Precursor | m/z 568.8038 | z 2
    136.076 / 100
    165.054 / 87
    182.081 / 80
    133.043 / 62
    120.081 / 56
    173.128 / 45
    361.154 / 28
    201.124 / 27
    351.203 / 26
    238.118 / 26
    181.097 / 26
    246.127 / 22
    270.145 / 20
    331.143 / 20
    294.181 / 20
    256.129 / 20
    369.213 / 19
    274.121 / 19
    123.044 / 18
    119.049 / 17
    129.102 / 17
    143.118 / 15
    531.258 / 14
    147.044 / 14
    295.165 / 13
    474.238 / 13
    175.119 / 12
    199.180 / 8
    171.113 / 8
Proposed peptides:
  SLC[+57.0215]LGPTLIY, confident
Formula: C52H85N11O15S | Theoretical neutral mass: 1135.5947 Da | Explained intensity: 55% | Bond coverage: 6 of 9 | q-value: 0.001 | Source protein: Succinate dehydrogenase cytochrome b560 subunit, mitochondrial (Sdhc, Q9CZB0) | Residues: 105-114 | Taxon: Mus musculus | Measured neutral mass: 1135.593 Da | Termini: one end was not made by the enzyme
Peak labels: 136.076 [immonium Y]; 182.081 [y1]; 133.043 [immonium C(cam)]; 173.128 [a2]; 361.154 [b3]; 201.124 [b2]; 238.118 [internal GPT-H2O]; 331.143 [internal C[+57.0215]LG]; 256.129 [internal GPT]; 369.213 [internal LGPT]; 531.258 [b5]; 295.165 [y2]; 474.238 [b4]

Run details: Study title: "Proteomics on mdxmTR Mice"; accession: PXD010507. The sample originates from Mus musculus. Recorded for this sample: strain: mdxmTR; material: skeletal muscle. The digest was prepared with trypsin. The peptides were measured on Q Exactive.